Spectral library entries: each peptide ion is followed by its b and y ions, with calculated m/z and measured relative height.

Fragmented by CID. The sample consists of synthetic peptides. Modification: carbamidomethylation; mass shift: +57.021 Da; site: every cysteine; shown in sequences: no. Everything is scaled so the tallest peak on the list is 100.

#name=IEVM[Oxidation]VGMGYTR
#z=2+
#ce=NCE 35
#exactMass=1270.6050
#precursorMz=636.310
|m/z|int|Annotation|
|:---|:---|:---|
|243.134|18|b2|
|276.167|7|y2|
|342.202|8|b3|
|439.230|7|y3|
|465.712|5|y8^2|
|489.238|19|b4|
|496.251|34|y4|
|515.246|93|y9^2|
|579.768|3|y10^2|
|588.306|31|b5|
|627.292|32|y5|
|645.328|3|b6|
|684.313|100|y6|
|776.368|15|b7|
|783.382|49|y7|
|833.390|7|b8|
|930.417|37|y8|
|996.453|8|b9|
|1029.486|43|y9|
|1097.501|3|b10|
|1158.528|3|y10|

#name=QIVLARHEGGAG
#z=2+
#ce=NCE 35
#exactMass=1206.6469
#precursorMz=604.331
|m/z|int|Annotation|
|:---|:---|:---|
|204.098|2|y3|
|242.150|12|b2|
|261.119|3|y4|
|341.218|17|b3|
|342.165|4|y7^2|
|377.683|11|y8^2|
|390.162|5|y5|
|409.753|11|b7^2|
|434.225|14|y9^2|
|454.302|13|b4|
|474.275|25|b8^2|
|483.759|37|y10^2|
|502.785|23|b9^2|
|525.340|10|b5|
|527.221|14|y6|
|531.296|39|b10^2|
|540.301|43|y11^2|
|566.815|100|b11^2|
|681.441|18|b6|
|683.322|26|y7|
|754.359|46|y8|
|818.500|30|b7|
|867.443|46|y9|
|947.542|12|b8|
|966.512|16|y10|
|1004.564|4|b9|
|1079.596|1|y11|

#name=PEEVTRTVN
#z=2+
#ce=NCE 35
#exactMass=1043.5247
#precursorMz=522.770
|m/z|int|Annotation|
|:---|:---|:---|
|227.103|44|b2|
|232.129|4|y2|
|333.177|3|y3|
|356.145|47|b3|
|407.209|29|b7^2|
|409.722|1|y7^2|
|455.214|29|b4|
|456.743|100|b8^2|
|474.243|3|y8^2|
|489.278|16|y4|
|556.261|5|b5|
|590.326|65|y5|
|689.394|42|y6|
|712.362|14|b6|
|813.410|29|b7|
|818.437|96|y7|
|912.479|34|b8|
|947.479|15|y8|

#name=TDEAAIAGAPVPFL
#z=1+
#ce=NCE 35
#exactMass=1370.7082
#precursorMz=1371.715
|m/z|int|Annotation|
|:---|:---|:---|
|488.199|1|b5|
|572.344|41|y5|
|601.283|3|b6|
|643.381|8|y6|
|672.320|5|b7|
|700.403|19|y7|
|729.341|7|b8|
|771.440|26|y8|
|800.378|77|b9|
|884.524|8|y9|
|897.431|4|b10|
|955.561|4|y10|
|996.500|100|b11|
|1026.598|3|y11|
|1155.641|2|y12|
|1240.621|38|b13|

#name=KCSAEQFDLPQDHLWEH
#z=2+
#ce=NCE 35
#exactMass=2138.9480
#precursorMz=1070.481
|m/z|int|Annotation|
|:---|:---|:---|
|447.202|2|b4|
|471.199|13|y3|
|531.244|1|y8^2|
|576.245|9|b5|
|584.283|9|y4|
|704.303|12|b6|
|721.342|48|y5|
|778.844|7|b13^2|
|835.386|9|b14^2|
|836.369|12|y6|
|851.372|16|b7|
|882.902|2|y14^2|
|926.418|11|y15^2|
|928.425|25|b15^2|
|964.427|4|y7|
|966.399|100|b8|
|992.947|72|b16^2|
|1006.434|35|y16^2|
|1061.480|57|y8|
|1079.483|35|b9|
|1174.564|90|y9|
|1176.535|5|b10|
|1289.591|24|y10|
|1304.594|7|b11|
|1419.621|51|b12|
|1436.659|19|y11|
|1556.680|11|b13|
|1564.718|5|y12|
|1669.764|20|b14|
|1693.760|3|y13|
|1764.798|2|y14|
|1851.830|4|y15|
|1855.843|8|b15|
|1984.886|6|b16|

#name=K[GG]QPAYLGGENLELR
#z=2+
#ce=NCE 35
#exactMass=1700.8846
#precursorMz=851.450
|m/z|int|Annotation|
|:---|:---|:---|
|288.203|3|y2|
|371.204|19|b2|
|415.722|1|y7^2|
|417.246|2|y3|
|530.330|2|y4|
|539.294|3|b4|
|644.373|6|y5|
|666.351|7|y12^2|
|702.357|18|b5|
|730.381|1|y13^2|
|773.415|2|y6|
|815.441|17|b6|
|830.437|7|y7|
|872.462|2|b7|
|887.458|21|y8|
|1000.542|16|y9|
|1058.526|3|b9|
|1163.605|9|y10|
|1234.643|2|y11|
|1285.654|2|b11|
|1331.695|100|y12|
|1414.696|3|b12|
|1527.780|3|b13|

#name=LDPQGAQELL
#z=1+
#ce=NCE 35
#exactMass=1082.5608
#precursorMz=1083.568
|m/z|int|Annotation|
|:---|:---|:---|
|502.287|2|y4|
|511.251|1|b5|
|582.288|7|b6|
|630.346|2|y6|
|710.347|12|b7|
|839.389|39|b8|
|855.457|76|y8|
|952.473|100|b9|
|970.484|2|y9|

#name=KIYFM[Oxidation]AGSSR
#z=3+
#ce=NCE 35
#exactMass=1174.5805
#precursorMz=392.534
|m/z|int|Annotation|
|:---|:---|:---|
|175.119|2|y1|
|203.606|1|y4^2|
|239.124|3|y5^2|
|242.186|2|b2|
|262.151|3|y2|
|312.642|9|y6^2|
|349.183|13|y3|
|350.180|100|b5^2|
|386.176|42|y7^2|
|405.250|4|b3|
|406.204|27|y4|
|414.210|14|b7^2|
|457.726|2|b8^2|
|467.708|5|y8^2|
|477.242|33|y5|
|501.242|3|b9^2|
|524.250|4|y9^2|
|552.318|15|b4|
|699.353|10|b5|
|770.391|2|b6|